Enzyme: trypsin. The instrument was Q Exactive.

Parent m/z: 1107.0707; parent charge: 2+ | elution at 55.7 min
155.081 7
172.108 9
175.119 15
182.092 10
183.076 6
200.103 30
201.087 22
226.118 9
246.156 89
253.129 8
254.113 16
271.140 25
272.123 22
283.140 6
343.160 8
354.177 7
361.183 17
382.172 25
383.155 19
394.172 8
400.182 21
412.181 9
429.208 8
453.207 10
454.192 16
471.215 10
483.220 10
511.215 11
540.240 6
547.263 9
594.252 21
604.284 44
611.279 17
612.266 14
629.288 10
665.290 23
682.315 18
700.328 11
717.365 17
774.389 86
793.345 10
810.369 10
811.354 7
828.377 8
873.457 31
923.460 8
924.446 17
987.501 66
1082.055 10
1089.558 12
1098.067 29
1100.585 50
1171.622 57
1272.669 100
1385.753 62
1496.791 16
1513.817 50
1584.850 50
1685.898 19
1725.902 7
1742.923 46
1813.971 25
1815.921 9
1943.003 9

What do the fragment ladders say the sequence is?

The precursor m/z of 1107.0707 at charge 2+ translates to a neutral mass of 2212.127 Da.

Starting from water plus a proton (19.018), the y series reads from the C-terminus:
y1 175.119: +156.101 = R
y2 246.156: +71.037 = A
y3 361.183: +115.027 = D
y4 547.263: +186.080 = W
y5 604.284: +57.021 = G
y6 717.365: +113.081 = L/I
y7 774.389: +57.024 = G
y8 873.457: +99.068 = V
y9 987.501: +114.044 = N
y10 1100.585: +113.084 = L/I
y11 1171.622: +71.037 = A
y12 1272.669: +101.047 = T
y13 1385.753: +113.084 = L/I
y14 1513.817: +128.064 = Q
y15 1584.850: +71.033 = A
y16 1685.898: +101.048 = T
y17 1742.923: +57.025 = G
y18 1813.971: +71.048 = A
y19 1943.003: +129.032 = E
What is left from the last y ion to MH+: 270.13 = tentatively N + R, order unknown

b ions in order from the N-terminus, measured from a proton (1.007):
b2 200.103: +199.096 = tentatively A + Q, order unknown
b3 271.140: +71.037 = A
b4 400.182: +129.042 = E
b5 471.215: +71.033 = A
b7 629.288: +158.073 = tentatively A + S, or G + T, order unknown
b8 700.328: +71.040 = A
b9 828.377: +128.049 = Q

These singly charged ions give only part of the sequence: (199.096 Da)AEAGTAQLTALNVGLGWDAR. I and L are not distinguished.

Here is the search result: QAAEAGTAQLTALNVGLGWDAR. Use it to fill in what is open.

Gap 199.096 -> QA (199.096)
The whole peptide comes to 2212.124 Da, against 2212.127 measured.

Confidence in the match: 99%
Assigned peaks: a2 (172.108), y1 (175.119), b2-18 (182.092), b2-17 (183.076), b2 (200.103), internal AE (201.087), y2 (246.156), b3-18 (253.129), b3-17 (254.113), b3 (271.140), internal AAE (272.123), internal AAEA (343.160), y3 (361.183), b4-18 (382.172), b4-17 (383.155), b4 (400.182), b5-18 (453.207), b5-17 (454.192), b5 (471.215), b6-17 (511.215), y4 (547.263), y5 (604.284), b7-18 (611.279), b7-17 (612.266), b7 (629.288), b8-18 (682.315), b8 (700.328), y6 (717.365), y7 (774.389), b9-18 (810.369), b9-17 (811.354), b9 (828.377), y8 (873.457), b10-18 (923.460), b10-17 (924.446), y9 (987.501), precursor-18^2+ (1098.067), y10 (1100.585), y11 (1171.622), y12 (1272.669), y13 (1385.753), y14 (1513.817), y15 (1584.850), y16 (1685.898), y17-17 (1725.902), y17 (1742.923), y18 (1813.971), y19 (1943.003)